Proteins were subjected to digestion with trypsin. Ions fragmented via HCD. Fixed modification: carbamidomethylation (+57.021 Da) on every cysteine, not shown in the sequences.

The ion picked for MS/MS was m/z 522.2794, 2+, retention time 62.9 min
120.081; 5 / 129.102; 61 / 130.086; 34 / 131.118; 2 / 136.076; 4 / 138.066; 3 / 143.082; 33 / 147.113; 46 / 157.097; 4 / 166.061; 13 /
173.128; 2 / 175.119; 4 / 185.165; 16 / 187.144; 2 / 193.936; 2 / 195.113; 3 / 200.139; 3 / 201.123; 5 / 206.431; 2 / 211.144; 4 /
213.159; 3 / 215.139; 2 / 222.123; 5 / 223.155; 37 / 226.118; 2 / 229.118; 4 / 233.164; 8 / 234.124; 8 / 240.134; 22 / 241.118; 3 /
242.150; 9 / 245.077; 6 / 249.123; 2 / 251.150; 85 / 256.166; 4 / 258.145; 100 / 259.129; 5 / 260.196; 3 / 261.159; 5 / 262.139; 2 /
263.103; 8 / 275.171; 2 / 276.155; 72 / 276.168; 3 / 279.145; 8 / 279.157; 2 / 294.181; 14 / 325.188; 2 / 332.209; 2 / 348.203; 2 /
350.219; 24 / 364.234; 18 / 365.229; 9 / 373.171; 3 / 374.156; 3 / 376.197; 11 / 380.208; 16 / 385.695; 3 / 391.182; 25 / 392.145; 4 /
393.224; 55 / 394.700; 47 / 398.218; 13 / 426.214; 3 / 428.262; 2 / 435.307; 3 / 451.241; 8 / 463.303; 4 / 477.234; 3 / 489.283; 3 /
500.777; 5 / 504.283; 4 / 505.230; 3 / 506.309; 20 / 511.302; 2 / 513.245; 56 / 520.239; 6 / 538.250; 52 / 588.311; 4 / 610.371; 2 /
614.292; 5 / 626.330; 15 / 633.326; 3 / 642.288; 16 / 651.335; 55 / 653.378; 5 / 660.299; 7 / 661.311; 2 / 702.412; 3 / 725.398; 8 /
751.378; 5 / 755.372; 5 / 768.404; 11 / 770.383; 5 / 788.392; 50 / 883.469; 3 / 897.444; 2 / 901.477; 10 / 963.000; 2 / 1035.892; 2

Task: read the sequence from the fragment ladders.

The precursor, m/z 522.2794 with charge state 2+, has neutral mass 1042.544 Da.

y ladder, read from the C-terminal end, beginning with water plus a proton (19.018):
y1 147.113: +128.095 = K
y2 276.155: +129.042 = E
y3 391.182: +115.027 = D
y4 538.250: +147.068 = F
y5 651.335: +113.085 = L/I
y6 788.392: +137.057 = H
y7 901.477: +113.085 = L/I
The last y ion falls 142.07 short of MH+, which corresponds to possibly A + A

With a proton (1.007) as the starting point, the b ladder from the N-terminus reads:
b 143.082: +142.075 = possibly A + A
b 256.166: +113.084 = L/I
b 393.224: +137.058 = H
b 506.309: +113.085 = L/I
b 653.378: +147.069 = F
b 768.404: +115.026 = D
b 897.444: +129.040 = E
Remaining mass between the last b ion and MH+ - H2O: 128.10 = K

Result: [gap 142.075]LHLFDEK, incomplete where a mass is shown. L = Leu or Ile.

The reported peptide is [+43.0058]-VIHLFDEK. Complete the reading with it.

142.075 Da is [+43.0058]-V, whose residues add up to 142.074.
Whole peptide: calculated 1042.545 Da, measured 1042.544.

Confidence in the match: 99%
Ion assignments:
- y2-18, 258.145
- internal IH, 251.150
- y2, 276.155
- y1-18, 129.102
- internal HLFD, 513.245
- y5, 651.335
- b3, 393.224
- y4, 538.250
- y6, 788.392
- y6^2, 394.700
- y1, 147.113
- internal IH-28, 223.155
- y1-17, 130.086
- b1, 143.082
- y3, 391.182
- b4, 506.309
- internal IHL, 364.234
- internal HLF, 398.218
- b6, 768.404
- y7, 901.477
- a3, 365.229
- internal FD, 263.103
- y7^2, 451.241
- internal LF-28, 233.164
- y4-18, 520.239
- internal DE, 245.077
- y6-18, 770.383
- internal LF, 261.159
- imm F, 120.081
- y2-17, 259.129
- b5, 653.378
- b2, 256.166
- internal FDE, 392.145
- y6-18^2, 385.695
- internal LFDE, 505.230
- y5-18, 633.326
- y3-18, 373.171
- y3-17, 374.156
- y7-18, 883.469
- internal IHLF, 511.302
- b7, 897.444